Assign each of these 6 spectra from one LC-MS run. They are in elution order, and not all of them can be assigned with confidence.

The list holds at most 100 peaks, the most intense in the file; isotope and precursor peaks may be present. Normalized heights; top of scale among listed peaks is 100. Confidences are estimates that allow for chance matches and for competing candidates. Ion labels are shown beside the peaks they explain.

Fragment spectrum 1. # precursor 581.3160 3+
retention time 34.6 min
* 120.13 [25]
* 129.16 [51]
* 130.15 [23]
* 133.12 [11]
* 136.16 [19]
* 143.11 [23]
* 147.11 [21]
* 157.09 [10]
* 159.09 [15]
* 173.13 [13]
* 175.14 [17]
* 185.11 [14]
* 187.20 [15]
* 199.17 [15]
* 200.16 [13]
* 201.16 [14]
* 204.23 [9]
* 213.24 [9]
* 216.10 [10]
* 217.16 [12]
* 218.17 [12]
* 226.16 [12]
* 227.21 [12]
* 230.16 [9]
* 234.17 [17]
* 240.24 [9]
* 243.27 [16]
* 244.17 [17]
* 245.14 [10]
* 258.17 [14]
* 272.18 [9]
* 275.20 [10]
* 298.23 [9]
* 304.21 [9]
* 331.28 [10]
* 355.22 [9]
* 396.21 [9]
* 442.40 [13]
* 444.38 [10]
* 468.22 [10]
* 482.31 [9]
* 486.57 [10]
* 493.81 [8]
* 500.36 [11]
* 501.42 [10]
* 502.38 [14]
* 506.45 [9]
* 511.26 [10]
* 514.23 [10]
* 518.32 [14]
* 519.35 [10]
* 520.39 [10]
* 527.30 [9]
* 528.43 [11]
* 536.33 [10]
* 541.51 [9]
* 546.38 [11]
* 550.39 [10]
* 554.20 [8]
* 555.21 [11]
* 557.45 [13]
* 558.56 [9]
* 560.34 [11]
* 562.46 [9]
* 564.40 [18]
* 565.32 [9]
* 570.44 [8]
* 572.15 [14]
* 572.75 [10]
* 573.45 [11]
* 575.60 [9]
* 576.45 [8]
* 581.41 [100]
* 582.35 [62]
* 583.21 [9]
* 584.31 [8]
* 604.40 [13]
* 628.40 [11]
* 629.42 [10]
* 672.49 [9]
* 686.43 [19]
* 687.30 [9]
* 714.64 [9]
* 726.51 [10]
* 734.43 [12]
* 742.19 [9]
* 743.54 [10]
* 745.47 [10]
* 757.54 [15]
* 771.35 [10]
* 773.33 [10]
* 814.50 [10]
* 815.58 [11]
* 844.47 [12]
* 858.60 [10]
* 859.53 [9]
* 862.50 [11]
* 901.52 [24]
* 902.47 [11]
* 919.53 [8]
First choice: unknown

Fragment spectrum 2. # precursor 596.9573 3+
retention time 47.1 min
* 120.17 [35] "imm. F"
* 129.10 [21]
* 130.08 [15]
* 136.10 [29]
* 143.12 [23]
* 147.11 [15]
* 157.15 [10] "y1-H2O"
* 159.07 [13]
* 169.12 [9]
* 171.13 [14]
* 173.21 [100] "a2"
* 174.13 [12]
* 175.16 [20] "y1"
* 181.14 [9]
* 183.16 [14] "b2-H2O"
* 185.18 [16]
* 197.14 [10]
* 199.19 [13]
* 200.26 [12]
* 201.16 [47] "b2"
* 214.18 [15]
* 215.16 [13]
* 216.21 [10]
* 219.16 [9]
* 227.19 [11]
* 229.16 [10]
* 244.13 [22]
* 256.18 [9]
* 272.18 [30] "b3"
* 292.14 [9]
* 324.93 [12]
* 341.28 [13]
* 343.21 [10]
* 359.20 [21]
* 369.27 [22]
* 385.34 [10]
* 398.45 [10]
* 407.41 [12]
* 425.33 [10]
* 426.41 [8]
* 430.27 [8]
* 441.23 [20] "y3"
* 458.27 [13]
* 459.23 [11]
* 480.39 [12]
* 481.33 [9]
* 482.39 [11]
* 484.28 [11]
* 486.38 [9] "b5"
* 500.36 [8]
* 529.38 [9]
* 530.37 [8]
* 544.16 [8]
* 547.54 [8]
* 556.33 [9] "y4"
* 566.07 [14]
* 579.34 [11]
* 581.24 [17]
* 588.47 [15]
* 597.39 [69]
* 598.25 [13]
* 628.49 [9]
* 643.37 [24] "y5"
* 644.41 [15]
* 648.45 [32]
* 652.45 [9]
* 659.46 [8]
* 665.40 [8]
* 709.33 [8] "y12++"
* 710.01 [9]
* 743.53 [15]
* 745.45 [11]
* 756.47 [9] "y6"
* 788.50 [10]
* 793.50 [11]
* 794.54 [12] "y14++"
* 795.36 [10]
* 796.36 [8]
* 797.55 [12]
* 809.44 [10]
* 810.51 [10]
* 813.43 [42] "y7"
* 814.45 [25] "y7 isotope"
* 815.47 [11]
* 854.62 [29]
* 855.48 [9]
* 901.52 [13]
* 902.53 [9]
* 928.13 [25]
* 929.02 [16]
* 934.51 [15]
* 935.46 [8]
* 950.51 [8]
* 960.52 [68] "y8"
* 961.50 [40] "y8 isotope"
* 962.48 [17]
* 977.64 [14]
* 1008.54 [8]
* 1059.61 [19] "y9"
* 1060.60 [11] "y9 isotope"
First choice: SLAVDDQVFGLSDHER via the M+1 peak (99%)
Bonds covered: 12 of 15; Residues whose order the peaks leave open: S1-L2, D6-Q7, H14-E15

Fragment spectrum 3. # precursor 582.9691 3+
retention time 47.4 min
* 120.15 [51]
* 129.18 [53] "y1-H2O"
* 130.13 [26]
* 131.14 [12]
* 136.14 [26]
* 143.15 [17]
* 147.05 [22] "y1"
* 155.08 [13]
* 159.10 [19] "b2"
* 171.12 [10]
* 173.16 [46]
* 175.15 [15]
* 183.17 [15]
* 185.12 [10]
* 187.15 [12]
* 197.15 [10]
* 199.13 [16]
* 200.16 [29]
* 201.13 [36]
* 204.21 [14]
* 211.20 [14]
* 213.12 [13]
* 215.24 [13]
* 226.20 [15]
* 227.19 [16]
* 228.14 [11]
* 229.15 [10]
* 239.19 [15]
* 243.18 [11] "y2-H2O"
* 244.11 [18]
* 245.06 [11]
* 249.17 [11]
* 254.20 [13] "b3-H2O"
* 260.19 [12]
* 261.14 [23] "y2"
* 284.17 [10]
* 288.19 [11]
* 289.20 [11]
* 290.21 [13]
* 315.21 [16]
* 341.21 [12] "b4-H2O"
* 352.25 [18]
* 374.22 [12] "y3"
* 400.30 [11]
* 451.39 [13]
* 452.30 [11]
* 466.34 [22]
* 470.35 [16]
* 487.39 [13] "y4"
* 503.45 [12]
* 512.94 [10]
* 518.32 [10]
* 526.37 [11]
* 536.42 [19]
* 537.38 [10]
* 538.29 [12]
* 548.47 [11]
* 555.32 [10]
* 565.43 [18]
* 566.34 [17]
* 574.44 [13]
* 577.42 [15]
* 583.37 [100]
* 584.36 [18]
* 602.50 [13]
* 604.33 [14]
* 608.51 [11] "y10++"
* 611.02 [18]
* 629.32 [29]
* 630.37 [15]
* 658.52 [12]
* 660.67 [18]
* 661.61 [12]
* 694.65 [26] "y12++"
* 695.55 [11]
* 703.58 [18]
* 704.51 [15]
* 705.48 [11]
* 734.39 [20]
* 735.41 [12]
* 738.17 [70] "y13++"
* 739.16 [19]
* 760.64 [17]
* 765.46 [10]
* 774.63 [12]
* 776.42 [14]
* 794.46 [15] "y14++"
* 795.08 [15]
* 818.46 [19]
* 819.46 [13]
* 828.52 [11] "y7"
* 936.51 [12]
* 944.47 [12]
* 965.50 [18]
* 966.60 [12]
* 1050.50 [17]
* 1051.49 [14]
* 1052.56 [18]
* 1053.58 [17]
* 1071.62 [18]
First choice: ASLSGDEEEVNKLLNK via the M+1 peak (99%)
Bonds covered: 9 of 15; Residues whose order the peaks leave open: A1-S2, G5-D6, V10-K12

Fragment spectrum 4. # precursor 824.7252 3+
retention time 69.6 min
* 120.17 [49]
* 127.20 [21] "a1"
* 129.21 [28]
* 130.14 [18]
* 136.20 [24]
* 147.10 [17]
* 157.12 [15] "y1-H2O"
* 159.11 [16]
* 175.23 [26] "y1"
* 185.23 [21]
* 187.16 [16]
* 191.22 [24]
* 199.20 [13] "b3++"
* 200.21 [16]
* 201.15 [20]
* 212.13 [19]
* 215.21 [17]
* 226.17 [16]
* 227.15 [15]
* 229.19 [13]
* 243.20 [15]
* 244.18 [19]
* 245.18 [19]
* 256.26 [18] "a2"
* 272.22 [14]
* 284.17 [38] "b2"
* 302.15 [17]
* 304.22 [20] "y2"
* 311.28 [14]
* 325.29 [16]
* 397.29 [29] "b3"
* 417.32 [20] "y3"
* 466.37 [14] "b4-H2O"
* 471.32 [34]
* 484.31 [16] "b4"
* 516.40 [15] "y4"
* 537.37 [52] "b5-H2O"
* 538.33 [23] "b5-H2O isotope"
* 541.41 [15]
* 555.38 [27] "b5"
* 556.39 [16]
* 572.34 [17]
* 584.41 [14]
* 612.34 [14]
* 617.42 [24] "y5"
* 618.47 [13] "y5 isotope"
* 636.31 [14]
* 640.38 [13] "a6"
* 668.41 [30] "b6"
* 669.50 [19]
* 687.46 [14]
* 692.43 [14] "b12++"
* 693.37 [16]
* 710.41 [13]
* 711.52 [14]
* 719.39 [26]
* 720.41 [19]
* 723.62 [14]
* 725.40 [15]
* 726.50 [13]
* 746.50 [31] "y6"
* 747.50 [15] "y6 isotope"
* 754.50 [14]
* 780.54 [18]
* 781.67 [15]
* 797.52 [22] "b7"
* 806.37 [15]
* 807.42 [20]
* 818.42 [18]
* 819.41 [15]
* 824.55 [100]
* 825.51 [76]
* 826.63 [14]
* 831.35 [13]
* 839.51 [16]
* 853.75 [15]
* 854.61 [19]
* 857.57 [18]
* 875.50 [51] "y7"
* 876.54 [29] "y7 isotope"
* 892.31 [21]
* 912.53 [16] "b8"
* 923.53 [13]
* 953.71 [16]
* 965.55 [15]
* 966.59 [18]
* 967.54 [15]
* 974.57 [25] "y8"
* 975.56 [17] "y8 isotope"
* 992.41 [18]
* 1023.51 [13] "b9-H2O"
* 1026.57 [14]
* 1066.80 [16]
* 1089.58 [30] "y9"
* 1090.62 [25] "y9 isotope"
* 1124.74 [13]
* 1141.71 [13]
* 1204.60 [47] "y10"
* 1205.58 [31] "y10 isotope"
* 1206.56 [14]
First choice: [+57.0215]-PEISAIEDENLDDVEETVLER (70%)

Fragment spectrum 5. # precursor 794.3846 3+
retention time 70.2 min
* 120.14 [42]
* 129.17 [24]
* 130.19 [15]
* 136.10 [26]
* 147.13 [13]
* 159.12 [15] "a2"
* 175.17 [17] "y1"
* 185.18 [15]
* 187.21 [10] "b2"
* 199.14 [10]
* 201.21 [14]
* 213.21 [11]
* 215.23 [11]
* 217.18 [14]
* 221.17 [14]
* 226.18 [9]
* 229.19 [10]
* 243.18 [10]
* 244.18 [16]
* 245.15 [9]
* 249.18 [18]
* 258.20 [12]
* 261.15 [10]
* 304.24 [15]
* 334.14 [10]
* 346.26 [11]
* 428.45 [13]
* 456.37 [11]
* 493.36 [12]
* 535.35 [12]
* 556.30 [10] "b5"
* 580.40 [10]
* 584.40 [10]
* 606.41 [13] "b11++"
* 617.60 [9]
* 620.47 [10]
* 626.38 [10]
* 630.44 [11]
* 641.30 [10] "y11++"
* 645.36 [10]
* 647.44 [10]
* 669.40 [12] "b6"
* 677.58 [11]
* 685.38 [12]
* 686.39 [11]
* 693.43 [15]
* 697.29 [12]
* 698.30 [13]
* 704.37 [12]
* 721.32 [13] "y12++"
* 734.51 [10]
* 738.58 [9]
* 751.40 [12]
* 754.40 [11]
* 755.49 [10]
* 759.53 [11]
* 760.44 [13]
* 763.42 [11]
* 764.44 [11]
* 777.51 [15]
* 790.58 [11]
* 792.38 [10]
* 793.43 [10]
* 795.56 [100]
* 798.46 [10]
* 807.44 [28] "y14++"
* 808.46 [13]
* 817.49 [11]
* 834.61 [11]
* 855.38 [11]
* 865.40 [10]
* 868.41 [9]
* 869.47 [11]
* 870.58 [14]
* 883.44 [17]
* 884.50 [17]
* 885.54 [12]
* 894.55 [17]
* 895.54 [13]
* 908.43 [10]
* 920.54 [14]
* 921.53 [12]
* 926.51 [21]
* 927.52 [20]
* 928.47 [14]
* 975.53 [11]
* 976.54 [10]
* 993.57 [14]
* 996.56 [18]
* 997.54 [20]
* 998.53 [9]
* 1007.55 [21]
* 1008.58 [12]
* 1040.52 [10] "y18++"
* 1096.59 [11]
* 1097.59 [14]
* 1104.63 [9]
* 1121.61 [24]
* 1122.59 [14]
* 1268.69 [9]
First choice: EGIQKIPTAC[+57.0215]ITVEDAEMMSR via the M+2 peak (80%)

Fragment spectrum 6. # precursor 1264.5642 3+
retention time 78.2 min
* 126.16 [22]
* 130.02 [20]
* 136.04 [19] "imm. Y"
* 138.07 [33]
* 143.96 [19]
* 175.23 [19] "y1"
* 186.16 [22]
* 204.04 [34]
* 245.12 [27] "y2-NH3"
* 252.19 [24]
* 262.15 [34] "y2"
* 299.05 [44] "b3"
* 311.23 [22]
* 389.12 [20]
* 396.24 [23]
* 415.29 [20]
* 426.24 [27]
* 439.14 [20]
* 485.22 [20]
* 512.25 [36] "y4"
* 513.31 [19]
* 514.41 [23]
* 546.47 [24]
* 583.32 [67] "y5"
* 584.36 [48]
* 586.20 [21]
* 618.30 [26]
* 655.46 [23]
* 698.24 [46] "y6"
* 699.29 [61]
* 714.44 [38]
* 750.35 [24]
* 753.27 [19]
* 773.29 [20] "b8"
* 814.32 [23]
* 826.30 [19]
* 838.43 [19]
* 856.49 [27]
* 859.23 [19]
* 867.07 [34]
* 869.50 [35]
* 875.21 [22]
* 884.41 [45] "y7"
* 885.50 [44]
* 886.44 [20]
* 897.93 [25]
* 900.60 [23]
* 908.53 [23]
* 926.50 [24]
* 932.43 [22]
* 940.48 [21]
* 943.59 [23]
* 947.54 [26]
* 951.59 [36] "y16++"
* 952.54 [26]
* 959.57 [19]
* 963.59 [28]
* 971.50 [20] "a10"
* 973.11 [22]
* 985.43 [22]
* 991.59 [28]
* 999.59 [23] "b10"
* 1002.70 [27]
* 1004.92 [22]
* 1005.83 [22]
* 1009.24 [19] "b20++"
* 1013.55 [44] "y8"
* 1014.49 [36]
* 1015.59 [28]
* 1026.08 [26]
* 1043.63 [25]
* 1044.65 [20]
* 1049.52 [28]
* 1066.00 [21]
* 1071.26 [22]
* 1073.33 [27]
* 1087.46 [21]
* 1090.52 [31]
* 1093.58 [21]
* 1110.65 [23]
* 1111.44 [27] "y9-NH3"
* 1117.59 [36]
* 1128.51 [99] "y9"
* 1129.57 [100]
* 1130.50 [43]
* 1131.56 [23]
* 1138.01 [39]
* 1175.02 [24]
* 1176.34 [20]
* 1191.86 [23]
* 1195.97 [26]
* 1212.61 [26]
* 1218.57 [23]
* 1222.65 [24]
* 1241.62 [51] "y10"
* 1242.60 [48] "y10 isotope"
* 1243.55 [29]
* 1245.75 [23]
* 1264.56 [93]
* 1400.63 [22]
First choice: AVQSASDNPEGATQALLSFEDEEGTLDEWDASYSR via the M+3 peak (90%)
Bonds covered: 14 of 34; Residues whose order the peaks leave open: A1-Q3, S4-N8, P9-E10, G11-F19, D21-T25, S32-Y33

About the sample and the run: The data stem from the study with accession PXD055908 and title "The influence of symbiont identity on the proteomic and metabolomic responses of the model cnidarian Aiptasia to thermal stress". Taxonomy: Exaiptasia diaphana. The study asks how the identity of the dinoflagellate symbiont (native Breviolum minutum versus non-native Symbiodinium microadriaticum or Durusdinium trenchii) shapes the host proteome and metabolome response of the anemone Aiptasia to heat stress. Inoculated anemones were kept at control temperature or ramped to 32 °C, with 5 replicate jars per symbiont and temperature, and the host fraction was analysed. Recorded for this sample: material: host tissue fraction (symbionts removed). The digest was prepared with trypsin. Instrument: Orbitrap Fusion Lumos; fragmentation: HCD. Fragment m/z values are accurate only to about 0.5.